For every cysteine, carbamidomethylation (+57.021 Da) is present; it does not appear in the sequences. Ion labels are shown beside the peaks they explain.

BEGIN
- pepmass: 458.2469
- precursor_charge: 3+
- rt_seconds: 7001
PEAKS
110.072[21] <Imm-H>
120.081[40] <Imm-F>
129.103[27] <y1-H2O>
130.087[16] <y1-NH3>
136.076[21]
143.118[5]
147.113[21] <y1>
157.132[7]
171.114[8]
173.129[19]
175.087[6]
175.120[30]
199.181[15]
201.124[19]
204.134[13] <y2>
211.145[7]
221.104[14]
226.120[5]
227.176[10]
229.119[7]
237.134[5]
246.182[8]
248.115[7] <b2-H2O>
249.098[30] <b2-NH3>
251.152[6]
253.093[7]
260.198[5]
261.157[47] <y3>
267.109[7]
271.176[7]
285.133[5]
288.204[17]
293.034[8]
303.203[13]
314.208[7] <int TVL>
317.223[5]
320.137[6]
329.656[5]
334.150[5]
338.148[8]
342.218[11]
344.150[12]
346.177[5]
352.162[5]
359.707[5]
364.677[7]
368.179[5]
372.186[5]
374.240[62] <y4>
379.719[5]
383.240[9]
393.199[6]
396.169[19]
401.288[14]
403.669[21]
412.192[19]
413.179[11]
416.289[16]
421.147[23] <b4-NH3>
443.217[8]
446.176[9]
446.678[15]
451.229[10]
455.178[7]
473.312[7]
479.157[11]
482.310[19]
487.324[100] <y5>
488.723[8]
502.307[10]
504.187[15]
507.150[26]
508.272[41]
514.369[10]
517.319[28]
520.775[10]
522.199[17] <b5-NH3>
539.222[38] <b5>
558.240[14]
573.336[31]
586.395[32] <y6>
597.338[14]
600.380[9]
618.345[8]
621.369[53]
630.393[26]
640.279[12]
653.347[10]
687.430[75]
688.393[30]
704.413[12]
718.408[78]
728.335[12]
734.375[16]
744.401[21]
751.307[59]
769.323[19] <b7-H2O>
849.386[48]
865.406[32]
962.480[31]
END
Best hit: QHGDTFTVLLGGK (confidence 99%)
Formula: C61H97N17O19; Precursor mass error: +3.1 ppm; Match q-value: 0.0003; Protein match: Cytochrome P450 7B1 (CYP7B1, O75881); Position in protein: 76-88

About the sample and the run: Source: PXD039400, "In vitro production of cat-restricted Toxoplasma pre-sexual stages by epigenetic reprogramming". Organisms in this study: Homo sapiens and Toxoplasma gondii RH. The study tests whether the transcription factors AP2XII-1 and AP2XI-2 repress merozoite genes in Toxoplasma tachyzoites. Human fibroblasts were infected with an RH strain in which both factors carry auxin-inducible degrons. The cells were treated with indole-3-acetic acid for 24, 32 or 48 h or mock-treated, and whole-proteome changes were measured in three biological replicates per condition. Conditions of this sample: strain: RH AP2XII-1 mAID / AP2XI-2 mAID; material: infected human foreskin fibroblast cells; genotype: AP2XII-1 and AP2XI-2 conditional double knockdown (auxin-inducible degron); treatment: indole-3-acetic acid (AP2 depletion); time: 48 h; medium: DMEM with 10% fetal bovine serum. The proteins had been digested by trypsin. The instrument was Q Exactive HF.